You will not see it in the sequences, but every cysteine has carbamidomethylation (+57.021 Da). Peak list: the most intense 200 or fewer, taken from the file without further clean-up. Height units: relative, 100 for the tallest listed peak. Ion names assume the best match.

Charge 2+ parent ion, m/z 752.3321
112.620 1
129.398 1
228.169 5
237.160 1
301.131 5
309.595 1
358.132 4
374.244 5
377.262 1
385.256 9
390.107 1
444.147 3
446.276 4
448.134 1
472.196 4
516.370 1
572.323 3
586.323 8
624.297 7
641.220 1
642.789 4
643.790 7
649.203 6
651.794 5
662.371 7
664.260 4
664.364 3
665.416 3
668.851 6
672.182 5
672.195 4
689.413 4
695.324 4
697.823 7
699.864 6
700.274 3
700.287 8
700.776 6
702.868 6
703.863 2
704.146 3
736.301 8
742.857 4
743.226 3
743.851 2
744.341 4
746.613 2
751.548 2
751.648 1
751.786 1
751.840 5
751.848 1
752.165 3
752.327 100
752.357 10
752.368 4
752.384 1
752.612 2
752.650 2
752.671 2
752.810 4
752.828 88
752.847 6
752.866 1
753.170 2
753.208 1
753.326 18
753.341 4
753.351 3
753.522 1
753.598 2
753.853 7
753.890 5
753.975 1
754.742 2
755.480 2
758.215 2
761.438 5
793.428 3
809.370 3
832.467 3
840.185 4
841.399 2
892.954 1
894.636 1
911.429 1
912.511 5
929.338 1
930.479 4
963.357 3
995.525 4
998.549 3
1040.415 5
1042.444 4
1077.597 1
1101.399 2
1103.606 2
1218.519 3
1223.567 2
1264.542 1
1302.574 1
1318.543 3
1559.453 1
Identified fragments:
y3	385.26
y5	662.37
b4	672.18
b5	743.23
p^2	752.33
y6	761.44
y7	832.47
b8-H2O	1101.40
y9	1318.54
Sequences that fit:
1) GKY[+79.9663]Y[+79.9663]AVNYPLR [high, 90%]
Error: +9.0 ppm; Share of listed intensity explained: 25%; Backbone bonds with an ion: 5 of 10; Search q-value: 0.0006; Source protein: Histone deacetylase 1 (HDAC1, Q13547); Protein's organism: Homo sapiens; Precursor neutral mass: 1502.650 Da; Stretches of unproven order: G1-K2, N7-Y8, P9-R11

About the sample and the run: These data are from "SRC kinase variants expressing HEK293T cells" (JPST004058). Taxon: Homo sapiens. Sample conditions: strain: HEK293T; material: cell lysate; extract: TiO2 phosphopeptide enrichment. Proteins were proteolysed with trypsin.